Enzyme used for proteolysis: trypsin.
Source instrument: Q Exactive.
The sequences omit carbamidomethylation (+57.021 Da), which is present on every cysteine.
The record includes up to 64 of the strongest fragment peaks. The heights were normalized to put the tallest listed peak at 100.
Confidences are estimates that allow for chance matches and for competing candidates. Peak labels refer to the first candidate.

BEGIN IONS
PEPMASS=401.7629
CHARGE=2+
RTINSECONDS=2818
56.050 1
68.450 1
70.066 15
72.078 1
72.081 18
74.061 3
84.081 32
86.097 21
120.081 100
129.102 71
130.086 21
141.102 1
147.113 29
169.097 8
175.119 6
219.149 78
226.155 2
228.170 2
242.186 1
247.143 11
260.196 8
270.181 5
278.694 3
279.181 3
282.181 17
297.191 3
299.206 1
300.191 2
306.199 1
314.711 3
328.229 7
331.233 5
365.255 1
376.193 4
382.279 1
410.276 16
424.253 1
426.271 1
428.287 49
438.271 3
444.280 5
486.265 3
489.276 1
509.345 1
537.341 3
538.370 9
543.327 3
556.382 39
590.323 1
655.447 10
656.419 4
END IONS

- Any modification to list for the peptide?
  None to report.

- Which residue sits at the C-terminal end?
  K, that is, lysine.

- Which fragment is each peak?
  Imm-F: 120.081
a2: 219.149
y1-H2O: 129.102
y4: 428.287
y5: 556.382
Imm-K-NH3: 84.081
y1: 147.113
Imm-L/I: 86.097
y1-NH3: 130.086
Imm-V: 72.081
int(PAL): 282.181
y4-H2O: 410.276
Imm-P: 70.066
b2: 247.143
y6: 655.447
y2: 260.196
int(PA): 169.097
y6++: 328.229
y3: 331.233
y5-NH3++: 270.181
b6: 656.419
y5++: 278.694
int(KPA): 297.191
b5: 543.327
int(VK): 228.170
int(KP): 226.155
y2-H2O: 242.186
int(PA-CO): 141.102

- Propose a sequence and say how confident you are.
  - FVKPALK	0.99

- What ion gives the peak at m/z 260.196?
  For m/z 260.196, the assignment is y2: the last 2 residues (LK), charge 1+.

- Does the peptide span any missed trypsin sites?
  Count: 0.

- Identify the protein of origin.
  Troponin I (wupA, P36188), residues 199 to 205 (other genes whose proteins hold it: 2).

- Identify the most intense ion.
  That's Imm-F at m/z 120.081, in other words the immonium ion of phenylalanine.